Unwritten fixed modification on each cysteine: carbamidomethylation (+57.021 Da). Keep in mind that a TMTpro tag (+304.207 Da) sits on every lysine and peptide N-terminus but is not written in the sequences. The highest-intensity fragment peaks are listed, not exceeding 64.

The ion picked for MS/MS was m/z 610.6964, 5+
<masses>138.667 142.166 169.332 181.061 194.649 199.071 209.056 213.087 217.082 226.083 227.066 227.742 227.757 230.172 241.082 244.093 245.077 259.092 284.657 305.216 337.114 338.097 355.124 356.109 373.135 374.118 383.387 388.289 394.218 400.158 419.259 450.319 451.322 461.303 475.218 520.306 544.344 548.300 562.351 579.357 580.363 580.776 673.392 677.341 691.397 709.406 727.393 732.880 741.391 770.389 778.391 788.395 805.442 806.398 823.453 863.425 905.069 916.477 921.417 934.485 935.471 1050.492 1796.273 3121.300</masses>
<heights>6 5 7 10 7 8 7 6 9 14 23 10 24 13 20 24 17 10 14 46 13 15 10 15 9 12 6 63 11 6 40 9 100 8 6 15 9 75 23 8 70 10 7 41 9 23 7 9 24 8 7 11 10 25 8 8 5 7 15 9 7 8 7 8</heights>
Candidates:
1. NEEEDQKEDEEDQNEEK	99%
Modifications: only the fixed ones; Chemical formula: C106[13C]21H200N26[15N]6O53; Theoretical neutral mass: 3048.4465 Da; Precursor mass error: -0.3 ppm; Bonds covered: 11 of 16; Taxon: Homo sapiens; Residues whose order the peaks leave open: Q6-K7, E8-D9, E10-Q13
Fragment assignments:
| m/z | ion |
|---|---|
| 217.082 | int(ED-CO) |
| 227.066 | int(ED-H2O) |
| 241.082 | int(EE-H2O) |
| 244.093 | int(DQ) |
| 245.077 | int(ED) |
| 259.092 | int(EE) |
| 305.216 | cleaved tag |
| 355.124 | int(EDQ-H2O) |
| 356.109 | int(EED-H2O) |
| 373.135 | int(EDQ) |
| 374.118 | int(EED) |
| 419.259 | b1 |
| 451.322 | y1 |
| 520.306 | a2 |
| 548.300 | b2 |
| 562.351 | y2-H2O |
| 580.363 | y2 |
| 677.341 | b3 |
| 691.397 | y3-H2O |
| 709.406 | y3 |
| 732.880 | b7-NH3(2+) |
| 741.391 | b7(2+) |
| 778.391 | a4 |
| 805.442 | y4-H2O |
| 806.398 | b4 |
| 823.453 | y4 |
| 863.425 | b9(2+) |
| 921.417 | b5 |
| 934.485 | y5-NH3 |

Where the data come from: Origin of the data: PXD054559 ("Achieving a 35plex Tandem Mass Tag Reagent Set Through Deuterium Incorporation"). Sample from Homo sapiens. The sample: material: cells. Enzymatic digestion was performed using trypsin. Fragmentation: HCD.